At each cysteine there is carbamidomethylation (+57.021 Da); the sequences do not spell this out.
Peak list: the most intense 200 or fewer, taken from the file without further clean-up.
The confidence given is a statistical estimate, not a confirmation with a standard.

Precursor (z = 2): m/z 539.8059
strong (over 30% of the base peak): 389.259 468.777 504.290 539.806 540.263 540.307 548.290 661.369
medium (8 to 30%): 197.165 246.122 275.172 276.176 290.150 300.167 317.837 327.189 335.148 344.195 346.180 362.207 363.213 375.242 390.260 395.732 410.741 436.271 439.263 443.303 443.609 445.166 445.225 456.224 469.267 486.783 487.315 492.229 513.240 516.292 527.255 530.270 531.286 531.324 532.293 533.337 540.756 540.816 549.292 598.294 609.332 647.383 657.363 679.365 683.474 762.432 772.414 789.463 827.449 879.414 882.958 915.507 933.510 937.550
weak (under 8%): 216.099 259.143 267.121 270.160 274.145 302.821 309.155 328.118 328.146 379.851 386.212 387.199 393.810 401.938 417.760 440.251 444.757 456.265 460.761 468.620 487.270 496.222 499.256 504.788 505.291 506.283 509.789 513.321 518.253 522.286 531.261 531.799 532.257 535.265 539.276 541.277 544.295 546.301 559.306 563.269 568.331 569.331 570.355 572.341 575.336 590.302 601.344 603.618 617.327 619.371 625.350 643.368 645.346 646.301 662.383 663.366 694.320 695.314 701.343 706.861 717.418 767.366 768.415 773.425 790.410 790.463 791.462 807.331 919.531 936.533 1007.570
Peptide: AAFKIWSQK [99%]
Molecular formula: C52H79N13O12
Theoretical neutral mass: 1077.5971 Da
Bond coverage: 7 of 8
Ion assignments: 275.172 [y2]; 290.150 [b3]; 344.195 [y3-H2O]; 362.207 [y3]; 363.213 [y3 iso1]; 389.259 [internal FKI]; 390.260 [internal FKI iso1]; 468.777 [y7^2]; 504.290 [y8^2]; 504.788 [y8^2 iso1]; 505.291 [y8^2 iso2]; 513.321 [b5-H2O]; 530.270 [y4-H2O]; 531.261 [y4-NH3]; 531.324 [b5]; 539.806 [prec^2]; 548.290 [y4]; 549.292 [y4 iso1]; 575.336 [internal FKIW]; 661.369 [y5]; 717.418 [b6]; 789.463 [y6]; 790.463 [y6 iso1]; 791.462 [y6 iso2]; 936.533 [y7]; 1007.570 [y8]

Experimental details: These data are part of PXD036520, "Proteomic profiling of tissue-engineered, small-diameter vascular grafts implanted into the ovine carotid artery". Species sampled: Ovis aries. Proteins were subjected to digestion with trypsin. Instrument for these spectra: timsTOF Pro.